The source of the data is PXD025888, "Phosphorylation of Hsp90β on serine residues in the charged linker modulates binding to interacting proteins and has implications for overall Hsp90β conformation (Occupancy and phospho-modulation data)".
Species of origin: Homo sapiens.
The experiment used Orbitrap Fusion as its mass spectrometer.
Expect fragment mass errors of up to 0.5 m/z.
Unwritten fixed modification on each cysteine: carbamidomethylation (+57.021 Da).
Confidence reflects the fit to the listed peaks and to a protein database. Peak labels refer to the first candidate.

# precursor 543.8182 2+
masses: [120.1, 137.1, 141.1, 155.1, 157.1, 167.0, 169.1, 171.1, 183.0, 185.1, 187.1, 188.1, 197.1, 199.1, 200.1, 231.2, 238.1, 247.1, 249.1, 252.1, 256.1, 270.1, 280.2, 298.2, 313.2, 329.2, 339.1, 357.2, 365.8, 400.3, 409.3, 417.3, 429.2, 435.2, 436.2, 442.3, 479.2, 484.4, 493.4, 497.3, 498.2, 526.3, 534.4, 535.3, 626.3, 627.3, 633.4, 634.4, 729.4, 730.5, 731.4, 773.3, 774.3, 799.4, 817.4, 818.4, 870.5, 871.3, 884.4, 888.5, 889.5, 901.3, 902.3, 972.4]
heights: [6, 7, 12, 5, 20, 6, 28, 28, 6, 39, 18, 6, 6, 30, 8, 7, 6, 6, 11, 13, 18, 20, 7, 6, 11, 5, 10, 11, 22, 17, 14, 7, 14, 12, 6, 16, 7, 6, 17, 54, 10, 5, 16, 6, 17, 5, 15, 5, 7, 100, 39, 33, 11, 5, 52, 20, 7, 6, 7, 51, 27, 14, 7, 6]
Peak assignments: 167.0: y1-H2O, 171.1: a2, 185.1: y1, 199.1: b2, 252.1: b3-H2O, 270.1: b3, 280.2: y2-H2O, 298.2: y2, 329.2: a4, 339.1: b4-H2O, 357.2: b4, 365.8: y6^2, 409.3: y7^2, 417.3: y3-H2O, 435.2: y3, 493.4: y9^2, 534.4: y4, 633.4: y5, 730.5: y6, 731.4: y6+i, 799.4: y7-H2O, 817.4: y7, 818.4: y7+i, 870.5: y8-H2O, 884.4: b9-H2O, 888.5: y8, 889.5: y8+i
Likeliest peptide: TPASPVVHIR(+10) (high)
Formula: C42[13C]6H81N11[15N]4O13 | Calculated monoisotopic mass: 1085.6221 Da | Cleavages seen: 9 of 9 | Protein: Heterogeneous nuclear ribonucleoprotein L (HNRNPL, P14866) | Taxon: Homo sapiens | Observed mass: 1085.622 Da | Stretches of unproven order: none